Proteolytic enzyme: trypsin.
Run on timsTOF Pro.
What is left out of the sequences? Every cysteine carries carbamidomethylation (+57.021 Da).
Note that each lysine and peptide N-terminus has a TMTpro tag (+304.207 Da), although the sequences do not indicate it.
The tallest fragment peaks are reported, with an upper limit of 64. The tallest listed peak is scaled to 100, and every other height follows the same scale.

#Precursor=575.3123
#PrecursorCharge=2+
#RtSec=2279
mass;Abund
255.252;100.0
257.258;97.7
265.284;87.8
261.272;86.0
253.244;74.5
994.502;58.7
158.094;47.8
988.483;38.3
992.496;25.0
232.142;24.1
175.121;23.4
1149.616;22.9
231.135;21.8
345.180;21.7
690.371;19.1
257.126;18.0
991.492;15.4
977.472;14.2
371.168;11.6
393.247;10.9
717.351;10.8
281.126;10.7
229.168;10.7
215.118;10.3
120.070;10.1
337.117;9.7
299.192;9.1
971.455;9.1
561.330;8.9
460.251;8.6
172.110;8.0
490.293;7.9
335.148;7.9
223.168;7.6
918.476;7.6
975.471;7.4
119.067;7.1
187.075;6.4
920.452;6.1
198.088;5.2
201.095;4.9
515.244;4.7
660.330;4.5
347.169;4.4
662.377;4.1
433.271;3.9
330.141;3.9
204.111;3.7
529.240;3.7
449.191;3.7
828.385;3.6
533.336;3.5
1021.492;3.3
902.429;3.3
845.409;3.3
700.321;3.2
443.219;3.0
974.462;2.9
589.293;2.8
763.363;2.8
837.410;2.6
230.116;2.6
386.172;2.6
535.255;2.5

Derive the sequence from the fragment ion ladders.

Converting the precursor at m/z 575.3123 (2+) to neutral mass gives 1148.610 Da.

y series, read from the C-terminus, beginning at water plus a proton (19.018):
y1 175.121: +156.103 = R
y2 232.142: +57.021 = G
y3 347.169: +115.027 = D
y4 460.251: +113.082 = L/I
y5 589.293: +129.042 = E
y6 660.330: +71.037 = A
y7 717.351: +57.021 = G
Mass difference, last y ion to MH+: 432.27 = Q with the terminal +304.21

b fragments, read from the N-terminus, starting with one proton (1.007):
b1 433.271: +432.264 = Q with the terminal +304.21
b2 490.293: +57.022 = G
b3 561.330: +71.037 = A
b4 690.371: +129.041 = E
b6 918.476: +228.105 = a gap that could be D + L/I, or E + V, or M + P, or N + N
From the last b ion up to MH+ less water: 213.13 = a gap that could be G + R, or N + V

The matched sequence, QGAEIDGR, has a theoretical mass of 1148.611 Da. These steps cannot tell L from I.

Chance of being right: 99%
Peak identities:
- 158.094: y1-17
- 232.142: y2
- 175.121: y1
- 1149.616: precursor
- 690.371: b4
- 717.351: y7
- 561.330: b3
- 460.251: y4
- 490.293: b2
- 918.476: b6
- 660.330: y6
- 347.169: y3
- 662.377: a4
- 433.271: b1
- 330.141: y3-17
- 533.336: a3
- 700.321: y7-17
- 443.219: y4-17
- 589.293: y5